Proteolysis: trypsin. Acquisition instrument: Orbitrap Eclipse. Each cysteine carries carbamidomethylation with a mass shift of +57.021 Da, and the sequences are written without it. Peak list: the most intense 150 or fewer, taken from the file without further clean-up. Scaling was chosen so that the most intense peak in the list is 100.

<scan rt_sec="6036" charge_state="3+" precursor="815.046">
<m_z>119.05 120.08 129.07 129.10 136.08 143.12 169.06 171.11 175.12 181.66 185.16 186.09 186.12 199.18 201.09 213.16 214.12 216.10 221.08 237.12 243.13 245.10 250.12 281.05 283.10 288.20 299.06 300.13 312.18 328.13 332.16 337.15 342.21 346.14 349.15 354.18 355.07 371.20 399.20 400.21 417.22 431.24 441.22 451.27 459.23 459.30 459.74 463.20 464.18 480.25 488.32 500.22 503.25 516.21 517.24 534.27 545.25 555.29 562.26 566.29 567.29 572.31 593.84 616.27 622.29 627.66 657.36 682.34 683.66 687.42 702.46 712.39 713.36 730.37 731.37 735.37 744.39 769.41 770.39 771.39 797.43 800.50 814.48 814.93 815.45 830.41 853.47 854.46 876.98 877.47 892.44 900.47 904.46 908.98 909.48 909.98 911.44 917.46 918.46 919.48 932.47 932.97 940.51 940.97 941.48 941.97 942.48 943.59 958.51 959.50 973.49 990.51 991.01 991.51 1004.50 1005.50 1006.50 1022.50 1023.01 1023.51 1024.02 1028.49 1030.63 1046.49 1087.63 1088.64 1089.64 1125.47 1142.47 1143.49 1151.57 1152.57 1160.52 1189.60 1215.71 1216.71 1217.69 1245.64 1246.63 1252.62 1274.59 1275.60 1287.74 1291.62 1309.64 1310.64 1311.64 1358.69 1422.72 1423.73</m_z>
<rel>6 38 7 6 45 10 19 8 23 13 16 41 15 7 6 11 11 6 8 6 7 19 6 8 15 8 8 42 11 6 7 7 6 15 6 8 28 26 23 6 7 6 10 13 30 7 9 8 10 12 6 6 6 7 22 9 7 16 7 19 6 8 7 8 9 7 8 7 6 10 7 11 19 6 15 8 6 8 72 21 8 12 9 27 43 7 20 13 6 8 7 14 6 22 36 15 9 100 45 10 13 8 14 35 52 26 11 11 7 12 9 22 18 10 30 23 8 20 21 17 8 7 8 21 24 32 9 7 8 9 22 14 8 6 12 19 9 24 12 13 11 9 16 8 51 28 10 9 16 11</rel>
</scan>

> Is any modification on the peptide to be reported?
No, none to report.

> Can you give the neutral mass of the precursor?
M = (m/z − 1.00728) × 3 = 2442.116 Da.

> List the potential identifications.
VAYNADITYGTNNEFGFDYLR
How sure: high, 99%
Not ruled out: none in contention

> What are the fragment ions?
y1 175.12, y2 288.20, y3 451.27, y4 566.29, y5 713.36, y6 770.39, y7 917.46, y7++ 459.23, y8 1046.49, y10 1274.59, b2 171.11, y8-H2O 1028.49, b6-H2O 616.27, b8-H2O 830.41, a2 143.12, int(AYN) 349.15, int(YNAD) 464.18, immonium F 120.08, immonium Y 136.08, y4 isotope 567.29, y6 isotope 771.39, y7 isotope 918.46, y10 isotope 1275.60
Likely also present: GQNVYPM[+15.9949]TLLGTFSPYM[+15.9949]VVHR [z=3] - b2 186.09, b3 300.13, y2 312.18, b4 399.20, b5 562.26, y8 1004.50, y9 1151.57, y10 1252.62, y11 1309.64, y12 1422.72